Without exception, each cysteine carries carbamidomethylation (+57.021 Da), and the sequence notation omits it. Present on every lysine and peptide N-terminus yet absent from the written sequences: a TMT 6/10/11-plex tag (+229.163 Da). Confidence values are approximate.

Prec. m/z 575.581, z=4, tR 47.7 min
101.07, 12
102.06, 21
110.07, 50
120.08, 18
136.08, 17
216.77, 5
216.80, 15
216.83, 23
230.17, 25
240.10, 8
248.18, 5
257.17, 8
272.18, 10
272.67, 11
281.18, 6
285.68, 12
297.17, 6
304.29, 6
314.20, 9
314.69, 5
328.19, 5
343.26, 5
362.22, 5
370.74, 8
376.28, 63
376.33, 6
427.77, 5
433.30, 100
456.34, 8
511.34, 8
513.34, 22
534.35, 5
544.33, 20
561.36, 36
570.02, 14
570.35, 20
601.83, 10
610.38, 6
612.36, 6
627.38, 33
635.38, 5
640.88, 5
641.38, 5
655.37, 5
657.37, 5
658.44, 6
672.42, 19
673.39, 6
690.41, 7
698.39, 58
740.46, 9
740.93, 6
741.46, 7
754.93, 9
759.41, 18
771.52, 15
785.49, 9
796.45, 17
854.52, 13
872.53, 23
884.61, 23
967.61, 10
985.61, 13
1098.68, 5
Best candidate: LLTTILHSDGDLTEQGK
Confidence: near certain
Molecular formula: C95[13C]8H173N23[15N]2O33
Calculated mass: 2298.2837 Da
Cleavages seen: 14 of 16
Precursor neutral mass: 2298.295 Da
Peak annotations:
y1	376.28
y2	433.30
y3	561.36
y3^2+	281.18
y4	690.41
b1	343.26
b2	456.34
b4	658.44
b5	771.52
b6	884.61
b7^2+	511.34
b9^2+	612.36
b10^2+	640.88
b11^2+	698.39
b12^2+	754.93
y3-17	544.33
y3-17^2+	272.67
b13-18^2+	796.45
immonium Q	101.07
immonium E	102.06
immonium H	110.07
whole tag	230.17
b10^2+ isotope	641.38

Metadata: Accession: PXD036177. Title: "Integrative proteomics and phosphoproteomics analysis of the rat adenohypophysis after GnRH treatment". Sample from Rattus norvegicus. The sample: material: adenohypophysis; multiplexed conditions: negative control and GnRH (gonadorelin) treated. For digestion, trypsin was used. Note that the data were acquired on Q Exactive HF with HCD fragmentation.